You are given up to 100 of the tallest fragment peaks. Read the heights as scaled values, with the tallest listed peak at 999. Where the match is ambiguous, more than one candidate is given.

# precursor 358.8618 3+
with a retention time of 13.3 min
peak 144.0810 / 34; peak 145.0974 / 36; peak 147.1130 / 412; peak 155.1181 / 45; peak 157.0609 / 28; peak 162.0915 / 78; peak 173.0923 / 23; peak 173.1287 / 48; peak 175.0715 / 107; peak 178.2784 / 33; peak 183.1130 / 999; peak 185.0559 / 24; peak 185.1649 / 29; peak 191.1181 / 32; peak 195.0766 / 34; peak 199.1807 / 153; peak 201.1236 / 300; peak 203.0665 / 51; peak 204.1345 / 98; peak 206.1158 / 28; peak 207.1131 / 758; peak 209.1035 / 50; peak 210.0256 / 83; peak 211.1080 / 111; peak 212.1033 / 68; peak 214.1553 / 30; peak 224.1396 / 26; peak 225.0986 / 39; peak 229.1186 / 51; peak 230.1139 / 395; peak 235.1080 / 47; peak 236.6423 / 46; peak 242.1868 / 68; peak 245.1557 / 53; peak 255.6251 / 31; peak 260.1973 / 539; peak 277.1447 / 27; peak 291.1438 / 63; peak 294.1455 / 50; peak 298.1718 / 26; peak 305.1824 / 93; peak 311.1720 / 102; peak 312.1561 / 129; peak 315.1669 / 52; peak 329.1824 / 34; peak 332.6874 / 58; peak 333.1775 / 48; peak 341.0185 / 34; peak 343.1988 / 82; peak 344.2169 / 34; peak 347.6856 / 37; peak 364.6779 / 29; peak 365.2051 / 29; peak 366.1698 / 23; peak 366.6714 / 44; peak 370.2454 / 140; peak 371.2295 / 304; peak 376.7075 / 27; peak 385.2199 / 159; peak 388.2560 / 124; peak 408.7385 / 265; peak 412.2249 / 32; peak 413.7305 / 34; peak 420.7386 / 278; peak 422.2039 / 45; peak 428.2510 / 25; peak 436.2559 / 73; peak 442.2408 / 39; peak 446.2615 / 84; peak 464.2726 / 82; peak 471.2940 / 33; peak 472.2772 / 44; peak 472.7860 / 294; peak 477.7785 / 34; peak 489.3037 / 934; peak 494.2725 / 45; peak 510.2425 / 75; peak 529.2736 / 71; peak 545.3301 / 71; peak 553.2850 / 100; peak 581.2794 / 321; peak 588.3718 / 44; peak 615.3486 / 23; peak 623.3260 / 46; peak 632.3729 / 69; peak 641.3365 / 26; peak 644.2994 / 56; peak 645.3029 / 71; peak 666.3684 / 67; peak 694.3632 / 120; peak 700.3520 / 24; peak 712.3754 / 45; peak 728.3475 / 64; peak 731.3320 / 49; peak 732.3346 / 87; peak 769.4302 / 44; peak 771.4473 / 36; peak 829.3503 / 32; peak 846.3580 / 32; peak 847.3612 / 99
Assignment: SFAHRSELK [confident]
PTMs: none; Chemical formula: C47H75N15O14; Monoisotopic mass: 1073.5618 Da; Intensity explained: 27%; Cleavages seen: 6 of 8; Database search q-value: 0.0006; Source protein: Delta-1-pyrroline-5-carboxylate synthase (ALDH18A1, P54886); Measured neutral mass: 1073.564 Da; Order taken from the database: R5-E7
Peak annotations: 147.1130 y1; 207.1131 a2; 235.1080 b2; 242.1868 y2-H2O; 260.1973 y2; 365.2051 internal AHR; 371.2295 y3-H2O; 376.7075 y6-NH3²⁺; 385.2199 y6²⁺; 412.2249 y7-NH3²⁺; 420.7386 y7²⁺; 494.2725 y8²⁺; 510.2425 internal HRSE; 615.3486 y5-NH3; 632.3729 y5; 769.4302 y6
Probable co-eluting peptide: LLDSDSHTGK/3 at m/z 358.18, with 204.1345 y2; 305.1824 y3; 442.2408 y4; 529.2736 y5; 644.2994 y6; 731.3320 y7; 846.3580 y8

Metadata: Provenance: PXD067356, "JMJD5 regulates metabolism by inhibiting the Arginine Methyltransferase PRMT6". Species in the dataset: Homo sapiens and Mus musculus. Sample conditions: genotype: JMJD5 catalytically dead mutant. The peptides come from proteins digested with trypsin. Recorded with HCD fragmentation (instrument: Orbitrap Fusion Lumos).